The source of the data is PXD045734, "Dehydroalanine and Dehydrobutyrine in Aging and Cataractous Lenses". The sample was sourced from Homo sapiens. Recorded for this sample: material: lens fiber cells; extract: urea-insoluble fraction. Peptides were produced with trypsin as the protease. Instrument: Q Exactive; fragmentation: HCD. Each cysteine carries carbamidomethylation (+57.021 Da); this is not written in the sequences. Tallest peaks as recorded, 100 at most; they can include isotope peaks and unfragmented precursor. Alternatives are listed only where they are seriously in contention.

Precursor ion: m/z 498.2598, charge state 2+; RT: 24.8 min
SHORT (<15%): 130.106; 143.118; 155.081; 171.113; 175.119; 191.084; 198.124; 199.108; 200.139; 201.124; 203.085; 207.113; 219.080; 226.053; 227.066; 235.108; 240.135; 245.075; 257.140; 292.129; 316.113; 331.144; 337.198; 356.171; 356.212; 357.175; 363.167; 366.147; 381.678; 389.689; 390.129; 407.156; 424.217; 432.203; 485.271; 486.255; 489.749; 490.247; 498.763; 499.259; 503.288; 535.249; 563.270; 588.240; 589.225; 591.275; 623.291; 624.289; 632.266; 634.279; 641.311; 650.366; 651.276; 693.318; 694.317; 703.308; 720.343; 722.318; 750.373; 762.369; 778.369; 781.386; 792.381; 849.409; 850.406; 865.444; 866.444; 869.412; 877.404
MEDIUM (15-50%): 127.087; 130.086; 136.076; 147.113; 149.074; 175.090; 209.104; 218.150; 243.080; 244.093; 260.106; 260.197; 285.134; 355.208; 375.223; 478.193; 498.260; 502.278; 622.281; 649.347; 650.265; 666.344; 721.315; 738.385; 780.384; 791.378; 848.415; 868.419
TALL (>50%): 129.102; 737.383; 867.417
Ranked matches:
#1 KSMFFHAK: 0.99
PTMs: none
Elemental formula: C47H70N12O10S
Calculated monoisotopic mass: 994.5059 Da
Precursor mass error: -0.8 ppm
Bond coverage: 7 of 7
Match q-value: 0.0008
Protein match: Thiamine transporter 2 (SLC19A3, Q9BZV2)
Protein's organism: Homo sapiens
Peak assignments: y_1-H2O+ at 129.10; y_1-NH3+ at 130.09; y_1-H2O+ 13C at 130.11; y_1+ at 147.11; b_2-H2O+ at 198.12; b_2-NH3+ at 199.11; y_2-H2O+ at 200.14; y_2-NH3+ at 201.12; y_2+ at 218.15; y_3-H2O+ at 337.20; y_3+ at 355.21; FHA internal at 356.17; y_3+ 13C at 356.21; SMF internal at 366.15; b_6++ at 389.69; FFH internal at 432.20; precursor-NH3++ at 489.75; precursor-NH3++ 13C at 490.25; precursor++ at 498.26; precursor++ 13C at 498.76; y_4+ at 502.28; b_5+ at 641.31; y_5+ at 649.35; a_6+ at 750.37; b_6+ at 778.37; y_6+ at 780.38; y_6+ 13C at 781.39; y_7+ at 867.42; y_7+ 13C at 868.42